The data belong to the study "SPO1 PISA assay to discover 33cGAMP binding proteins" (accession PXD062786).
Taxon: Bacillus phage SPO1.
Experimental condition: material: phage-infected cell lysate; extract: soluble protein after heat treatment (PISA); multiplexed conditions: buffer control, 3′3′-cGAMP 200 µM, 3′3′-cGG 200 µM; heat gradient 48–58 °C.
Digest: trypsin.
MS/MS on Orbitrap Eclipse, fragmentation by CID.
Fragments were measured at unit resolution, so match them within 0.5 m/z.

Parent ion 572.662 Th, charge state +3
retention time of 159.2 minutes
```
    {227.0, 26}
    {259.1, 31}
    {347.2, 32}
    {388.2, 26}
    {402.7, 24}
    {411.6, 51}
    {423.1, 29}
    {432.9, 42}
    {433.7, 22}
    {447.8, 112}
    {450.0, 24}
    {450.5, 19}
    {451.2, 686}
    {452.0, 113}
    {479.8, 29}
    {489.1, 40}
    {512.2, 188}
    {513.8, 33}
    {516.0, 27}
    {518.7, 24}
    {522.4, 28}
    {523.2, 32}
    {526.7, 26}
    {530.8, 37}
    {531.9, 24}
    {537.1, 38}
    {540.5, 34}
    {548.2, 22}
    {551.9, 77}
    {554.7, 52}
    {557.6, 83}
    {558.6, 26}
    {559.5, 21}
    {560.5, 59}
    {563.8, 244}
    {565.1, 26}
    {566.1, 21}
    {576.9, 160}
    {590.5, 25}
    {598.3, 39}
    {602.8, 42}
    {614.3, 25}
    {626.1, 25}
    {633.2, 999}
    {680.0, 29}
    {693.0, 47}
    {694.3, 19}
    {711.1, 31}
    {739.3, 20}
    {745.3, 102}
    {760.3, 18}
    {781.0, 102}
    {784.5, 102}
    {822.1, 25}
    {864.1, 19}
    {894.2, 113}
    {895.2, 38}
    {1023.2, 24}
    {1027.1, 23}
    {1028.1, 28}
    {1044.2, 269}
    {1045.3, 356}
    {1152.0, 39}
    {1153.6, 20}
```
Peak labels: y4++ at 411.6, b5++ at 447.8, y1 at 451.2, y1 iso1 at 452.0, b2 at 489.1, b6++ at 512.2, b7++ at 576.9, y7++ at 614.3, b8++ at 633.2, b4 at 781.0, b5 at 894.2, b5 iso1 at 895.2, b6 at 1023.2
Leading candidate: [TMTpro]-IAM[Dioxidation]EIEELK[TMTpro] [probable]
Mods: a TMTpro tag on the N-terminus, dioxidation on M3 and a TMTpro tag on K9; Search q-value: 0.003; Observed mass: 1714.964 Da; Order not shown by the fragments: I1-A2, M3-E4